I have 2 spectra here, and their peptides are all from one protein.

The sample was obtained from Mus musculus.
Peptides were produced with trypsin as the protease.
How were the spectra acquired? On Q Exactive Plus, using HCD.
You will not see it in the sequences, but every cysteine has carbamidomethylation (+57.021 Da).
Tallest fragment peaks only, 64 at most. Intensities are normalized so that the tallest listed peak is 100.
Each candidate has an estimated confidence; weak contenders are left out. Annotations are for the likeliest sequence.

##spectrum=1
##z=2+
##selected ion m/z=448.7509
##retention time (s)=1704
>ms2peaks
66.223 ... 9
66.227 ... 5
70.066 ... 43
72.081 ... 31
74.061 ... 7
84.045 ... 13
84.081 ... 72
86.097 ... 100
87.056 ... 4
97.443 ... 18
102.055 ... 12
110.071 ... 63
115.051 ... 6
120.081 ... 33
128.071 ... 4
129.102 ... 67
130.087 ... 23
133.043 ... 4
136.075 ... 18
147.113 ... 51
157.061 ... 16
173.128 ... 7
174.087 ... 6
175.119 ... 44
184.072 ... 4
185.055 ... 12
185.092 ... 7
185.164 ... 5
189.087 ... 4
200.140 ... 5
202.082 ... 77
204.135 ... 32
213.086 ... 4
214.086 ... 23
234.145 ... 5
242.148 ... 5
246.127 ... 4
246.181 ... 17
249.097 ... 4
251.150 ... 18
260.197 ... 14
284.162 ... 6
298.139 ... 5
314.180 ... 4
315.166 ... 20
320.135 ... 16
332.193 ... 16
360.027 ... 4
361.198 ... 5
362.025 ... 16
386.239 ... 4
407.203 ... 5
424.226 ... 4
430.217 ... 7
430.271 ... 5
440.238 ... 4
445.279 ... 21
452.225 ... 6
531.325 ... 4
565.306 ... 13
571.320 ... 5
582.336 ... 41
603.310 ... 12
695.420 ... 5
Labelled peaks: Q-NH3 immonium 84.045; K-NH3 immonium 84.081; L/I immonium 86.097; N immonium 87.056; H immonium 110.071; y1-H2O 129.102; y1-NH3 130.087; y1 147.113; a2 174.087; b2-H2O 184.072; b2-NH3 185.055; b2 202.082; y2 204.135; int LQ 242.148; int IH 251.150; b3-NH3 298.139; y3-H2O 314.180; b3 315.166; y3 332.193; prec-NH3^2 440.238; y4 445.279; b4 452.225; b5 565.306; y5 582.336; y6 695.420
Putative peptide: SNIHLQGK
Assignment confidence: 0.99
Next best: nothing close

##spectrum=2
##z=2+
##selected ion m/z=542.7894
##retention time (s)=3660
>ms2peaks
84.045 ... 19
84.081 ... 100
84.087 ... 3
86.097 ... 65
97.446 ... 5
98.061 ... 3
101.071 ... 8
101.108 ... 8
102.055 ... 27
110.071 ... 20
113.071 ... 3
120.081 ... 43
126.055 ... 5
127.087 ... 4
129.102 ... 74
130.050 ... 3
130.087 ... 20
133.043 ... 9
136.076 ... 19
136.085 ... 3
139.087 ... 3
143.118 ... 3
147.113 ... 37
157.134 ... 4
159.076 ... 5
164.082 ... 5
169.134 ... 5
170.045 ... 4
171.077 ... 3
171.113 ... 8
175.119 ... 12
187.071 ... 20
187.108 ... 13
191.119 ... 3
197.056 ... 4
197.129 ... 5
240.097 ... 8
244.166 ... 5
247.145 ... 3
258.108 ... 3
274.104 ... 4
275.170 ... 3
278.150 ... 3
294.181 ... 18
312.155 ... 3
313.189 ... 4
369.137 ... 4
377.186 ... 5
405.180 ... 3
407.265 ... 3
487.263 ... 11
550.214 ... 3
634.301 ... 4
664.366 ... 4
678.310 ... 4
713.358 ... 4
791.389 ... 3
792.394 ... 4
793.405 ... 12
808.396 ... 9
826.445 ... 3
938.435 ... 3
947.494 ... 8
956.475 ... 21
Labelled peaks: E-H2O immonium 84.045; K-NH3 immonium 84.081; L/I immonium 86.097; Q immonium 101.071; a1 101.108; E immonium 102.055; F immonium 120.081; y1-H2O 129.102; y1-NH3 130.087; Y immonium 136.076; y1 147.113; y2 294.181; y3 407.265; int YEQE 550.214; y5 664.366; b5 678.310; b6 791.389; y6 793.405; y7 956.475
Putative peptide: KYEQELFK
Assignment confidence: 0.99
Next best: nothing close

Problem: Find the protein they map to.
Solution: Ryanodine receptor 2 (Ryr2, E9Q401).